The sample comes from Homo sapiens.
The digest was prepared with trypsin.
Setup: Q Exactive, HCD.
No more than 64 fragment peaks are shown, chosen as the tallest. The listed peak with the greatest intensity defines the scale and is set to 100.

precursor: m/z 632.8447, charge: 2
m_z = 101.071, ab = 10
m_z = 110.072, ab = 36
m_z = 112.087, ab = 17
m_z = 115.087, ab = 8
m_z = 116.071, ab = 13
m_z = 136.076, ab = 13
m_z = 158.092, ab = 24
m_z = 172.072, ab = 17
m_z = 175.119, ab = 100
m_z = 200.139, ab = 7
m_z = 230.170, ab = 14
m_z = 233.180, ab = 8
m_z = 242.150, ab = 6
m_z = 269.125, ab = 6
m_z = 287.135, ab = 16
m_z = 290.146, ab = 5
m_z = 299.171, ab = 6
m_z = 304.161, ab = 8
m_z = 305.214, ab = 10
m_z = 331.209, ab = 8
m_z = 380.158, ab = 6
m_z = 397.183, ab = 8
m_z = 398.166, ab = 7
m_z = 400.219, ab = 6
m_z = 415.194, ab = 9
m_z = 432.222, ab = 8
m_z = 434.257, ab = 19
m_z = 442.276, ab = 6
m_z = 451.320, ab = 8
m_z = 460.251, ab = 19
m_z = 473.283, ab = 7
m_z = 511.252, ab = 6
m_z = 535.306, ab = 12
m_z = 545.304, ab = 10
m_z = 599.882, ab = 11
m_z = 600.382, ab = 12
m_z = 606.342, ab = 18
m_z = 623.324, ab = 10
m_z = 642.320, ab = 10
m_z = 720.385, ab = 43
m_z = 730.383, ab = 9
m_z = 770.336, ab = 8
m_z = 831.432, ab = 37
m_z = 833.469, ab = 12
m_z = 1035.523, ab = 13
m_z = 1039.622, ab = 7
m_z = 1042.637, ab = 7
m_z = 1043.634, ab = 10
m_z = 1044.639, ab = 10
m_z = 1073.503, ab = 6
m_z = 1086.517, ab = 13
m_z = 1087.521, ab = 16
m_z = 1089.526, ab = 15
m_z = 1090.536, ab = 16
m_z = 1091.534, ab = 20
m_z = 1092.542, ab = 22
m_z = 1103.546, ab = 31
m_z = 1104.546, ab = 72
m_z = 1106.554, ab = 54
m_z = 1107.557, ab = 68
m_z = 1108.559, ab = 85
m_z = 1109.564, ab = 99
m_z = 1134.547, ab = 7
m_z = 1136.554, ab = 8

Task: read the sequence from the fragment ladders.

With a charge of 2+, the precursor at m/z 632.8447 amounts to 1263.675 Da as a neutral molecule.

y series, read from the C-terminus, starting from water plus a proton (19.018):
y1 175.119: +156.101 = R
y2 304.161: +129.042 = E
y3 432.222: +128.061 = Q
y4 545.304: +113.082 = L/I
y6 730.383: +185.079 = a gap that may be A + N, or G + Q (this step gives no order)
y7 831.432: +101.049 = T
Final y -> MH+: 433.25 = E with the terminal +304.21

With a proton (1.007) as the starting point, the b ladder from the N-terminus reads:
b1 434.257: +433.250 = E with the terminal +304.21
b2 535.306: +101.049 = T
b3 606.342: +71.036 = A
b4 720.385: +114.043 = N
b5 833.469: +113.084 = L/I
End of the b ladder to MH+ - H2O: 413.20 = an unresolved gap

Record: peptide [TMTpro]-ETANLQER, matched; mass 1263.674 Da, calculated. The mass differences alone cannot distinguish L from I.

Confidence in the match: confident, 99%
Peak labels:
101.071	Imm-Q
112.087	Imm-R-NH3
158.092	y1-NH3
175.119	y1
287.135	y2-NH3
299.171	int(ANL)
304.161	y2
305.214	cleaved tag
400.219	int(TANL)
415.194	y3-NH3
432.222	y3
434.257	b1
535.306	b2
545.304	y4
606.342	b3
642.320	y5-NH3
720.385	b4
730.383	y6
831.432	y7
833.469	b5